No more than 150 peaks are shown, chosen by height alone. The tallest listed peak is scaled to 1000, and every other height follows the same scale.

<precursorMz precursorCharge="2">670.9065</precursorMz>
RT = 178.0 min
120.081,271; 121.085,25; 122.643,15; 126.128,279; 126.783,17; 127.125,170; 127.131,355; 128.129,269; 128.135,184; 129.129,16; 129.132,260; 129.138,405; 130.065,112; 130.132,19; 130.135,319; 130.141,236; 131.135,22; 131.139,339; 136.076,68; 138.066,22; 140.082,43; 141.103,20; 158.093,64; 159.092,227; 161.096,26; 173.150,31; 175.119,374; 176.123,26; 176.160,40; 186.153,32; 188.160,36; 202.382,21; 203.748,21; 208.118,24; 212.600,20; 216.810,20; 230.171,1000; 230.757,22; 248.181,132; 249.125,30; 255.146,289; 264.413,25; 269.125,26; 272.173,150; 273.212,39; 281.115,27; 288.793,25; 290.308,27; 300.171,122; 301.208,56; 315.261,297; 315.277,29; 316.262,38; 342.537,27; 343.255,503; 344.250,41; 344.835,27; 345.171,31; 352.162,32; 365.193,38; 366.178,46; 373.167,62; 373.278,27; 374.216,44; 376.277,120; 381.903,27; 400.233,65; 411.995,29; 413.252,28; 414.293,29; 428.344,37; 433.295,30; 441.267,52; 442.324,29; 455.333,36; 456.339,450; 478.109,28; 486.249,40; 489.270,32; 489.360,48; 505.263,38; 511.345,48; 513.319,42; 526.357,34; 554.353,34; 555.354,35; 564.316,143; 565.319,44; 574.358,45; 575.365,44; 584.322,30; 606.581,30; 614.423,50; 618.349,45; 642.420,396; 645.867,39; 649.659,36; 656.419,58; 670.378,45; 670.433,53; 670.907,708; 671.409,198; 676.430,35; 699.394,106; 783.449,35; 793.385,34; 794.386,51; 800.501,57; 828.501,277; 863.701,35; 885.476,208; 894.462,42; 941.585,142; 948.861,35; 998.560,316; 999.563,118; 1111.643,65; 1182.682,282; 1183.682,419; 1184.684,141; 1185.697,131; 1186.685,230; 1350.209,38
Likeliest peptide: [+229.1629]-LLWWLQPR [99%]
Mods: a TMT 6/10/11-plex tag on the N-terminus | Elemental formula: C64[13C]4H102N15[15N]O12 | Calculated monoisotopic mass: 1339.7968 Da | Precursor error: +1.3 ppm | Bonds covered: 7 of 7 | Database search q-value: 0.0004 | Source protein: Metallophosphoesterase 1 (MPPE1, Q53F39) | Residues: 290-297 | Precursor neutral mass: 1339.798 Da | Order not shown by the fragments: none
Peak labels: 175.119 is y1; 272.173 is y2; 400.233 is y3; 513.319 is y4; 699.394 is y5; 885.476 is y6; 998.560 is y7; 343.255 is b1; 456.339 is b2; 642.420 is b3; 828.501 is b4; 941.585 is b5; 158.093 is y1-NH3; 255.146 is y2-NH3; 315.261 is a1; 428.344 is a2; 614.423 is a3; 800.501 is a4; 670.907 is precursor^2; 300.171 is int(LW); 345.171 is int(WW-CO); 373.167 is int(WW); 486.249 is int(LWW); 159.092 is Imm-W; 230.171 is tag ion; 126.128 is reporter; 127.125 is reporter; 127.131 is reporter; 128.129 is reporter; 128.135 is reporter; 129.129 is reporter; 129.132 is reporter; 129.138 is reporter; 130.132 is reporter; 130.135 is reporter; 130.141 is reporter; 131.135 is reporter; 131.139 is reporter; 176.123 is y1 iso1; 316.262 is a1 iso1; 671.409 is precursor^2 iso1; 999.563 is y7 iso1

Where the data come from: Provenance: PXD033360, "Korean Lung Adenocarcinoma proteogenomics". The sample is from Homo sapiens. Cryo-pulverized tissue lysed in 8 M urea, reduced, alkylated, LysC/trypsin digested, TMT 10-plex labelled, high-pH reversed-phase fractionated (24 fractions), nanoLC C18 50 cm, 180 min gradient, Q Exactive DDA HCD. The sample: material: lung tissue; clinical group: never-smoker lung adenocarcinoma without EGFR or ALK alteration; extract: tryptic peptides, high-pH reversed-phase fraction, global proteome; fraction: 18. Proteolysis: trypsin. The mass spectrometer used was Q Exactive, with HCD as the fragmentation method.